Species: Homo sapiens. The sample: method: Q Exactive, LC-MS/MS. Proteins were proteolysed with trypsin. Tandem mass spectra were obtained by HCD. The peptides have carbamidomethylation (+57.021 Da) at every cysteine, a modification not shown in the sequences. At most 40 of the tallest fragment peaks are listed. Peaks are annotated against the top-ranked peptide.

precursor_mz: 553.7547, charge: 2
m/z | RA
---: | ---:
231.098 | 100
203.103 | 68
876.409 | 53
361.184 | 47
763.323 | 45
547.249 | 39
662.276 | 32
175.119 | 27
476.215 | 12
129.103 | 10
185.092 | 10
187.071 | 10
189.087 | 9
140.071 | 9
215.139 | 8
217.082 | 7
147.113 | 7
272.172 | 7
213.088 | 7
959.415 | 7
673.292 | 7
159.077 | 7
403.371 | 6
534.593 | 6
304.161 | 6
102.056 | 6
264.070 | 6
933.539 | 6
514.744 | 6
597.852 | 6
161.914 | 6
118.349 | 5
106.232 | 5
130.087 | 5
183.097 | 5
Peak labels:
102.056 → imm(E)
159.077 → DA-CO internal
175.119 → y1
187.071 → DA internal
189.087 → TD-CO internal
203.103 → a2
213.088 → b2-H2O
215.139 → LT internal
217.082 → TD internal
231.098 → b2
304.161 → y2
361.184 → y3
476.215 → y4
547.249 → y5
662.276 → y6
763.323 → y7
876.409 → y8
Candidate: TELTDAN[Deamidated]GER
Confidence: high, 99%
Other candidates: -
Error: +5.5 ppm; Intensity explained: 80%; Bonds covered: 8 of 9; Taxon: Homo sapiens; Precursor neutral mass: 1105.495 Da; Stretches of unproven order: T1-E2